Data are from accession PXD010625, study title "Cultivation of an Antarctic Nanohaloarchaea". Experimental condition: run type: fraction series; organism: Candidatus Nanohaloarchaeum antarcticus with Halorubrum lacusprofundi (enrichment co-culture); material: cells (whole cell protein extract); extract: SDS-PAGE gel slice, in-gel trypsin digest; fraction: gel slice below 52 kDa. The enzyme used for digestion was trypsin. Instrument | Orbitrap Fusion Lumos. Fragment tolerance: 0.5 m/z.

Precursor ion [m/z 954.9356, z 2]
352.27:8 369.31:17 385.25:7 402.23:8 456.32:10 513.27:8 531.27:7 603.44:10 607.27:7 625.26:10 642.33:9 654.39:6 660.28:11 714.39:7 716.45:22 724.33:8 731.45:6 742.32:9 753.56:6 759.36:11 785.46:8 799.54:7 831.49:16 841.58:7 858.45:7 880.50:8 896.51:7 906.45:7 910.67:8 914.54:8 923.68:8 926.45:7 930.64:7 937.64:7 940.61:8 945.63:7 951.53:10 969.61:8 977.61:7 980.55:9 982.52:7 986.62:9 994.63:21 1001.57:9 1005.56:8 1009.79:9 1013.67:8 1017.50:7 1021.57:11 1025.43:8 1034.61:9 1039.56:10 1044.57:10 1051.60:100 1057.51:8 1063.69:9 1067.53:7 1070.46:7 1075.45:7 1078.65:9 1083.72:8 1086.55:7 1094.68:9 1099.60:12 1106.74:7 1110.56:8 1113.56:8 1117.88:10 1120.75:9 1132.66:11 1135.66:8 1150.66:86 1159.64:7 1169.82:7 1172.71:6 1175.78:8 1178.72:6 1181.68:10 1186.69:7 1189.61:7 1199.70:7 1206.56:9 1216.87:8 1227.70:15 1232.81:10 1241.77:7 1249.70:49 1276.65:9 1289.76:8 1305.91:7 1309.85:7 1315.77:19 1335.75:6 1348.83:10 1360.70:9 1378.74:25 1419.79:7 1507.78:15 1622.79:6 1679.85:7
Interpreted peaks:
* 369.31 = y3+ +PPR
* 456.32 = y4+ +S
* 603.44 = y5+ +F
* 716.45 = y6+ +I
* 831.49 = y7+ +D
* 994.63 = y8+ +Y
* 1051.60 = y9+ +G
* 1150.66 = y10+ +V
* 1249.70 = y11+ +V
* 1378.74 = y12+ +E
* 1507.78 = y13+ +E
* 1622.79 = y14+ +D
* 1679.85 = y15+ +G
* 402.23 = b4+
* 531.27 = b5+ +E
* 660.28 = b6+ +E
* 759.36 = b7+ +V
* 858.45 = b8+ +V
* 352.27 = y3-NH3+
* 977.61 = y8-NH3+
* 1034.61 = y9-NH3+
* 1132.66 = y10-H2O+
* 1360.70 = y12-H2O+
* 385.25 = b4-NH3+
* 513.27 = b5-H2O+
* 642.33 = b6-H2O+
* 742.32 = b7-NH3+
* 731.45 = a7+
Ranking:
#1 NDGDEEVVGYDIFSPPR, 0.99
PTMs: none
Precursor mass error: +1.5 ppm
Share of listed intensity explained: 47%
Bond coverage: 13 of 16
Stretches of unproven order: N1-D2, P15-R17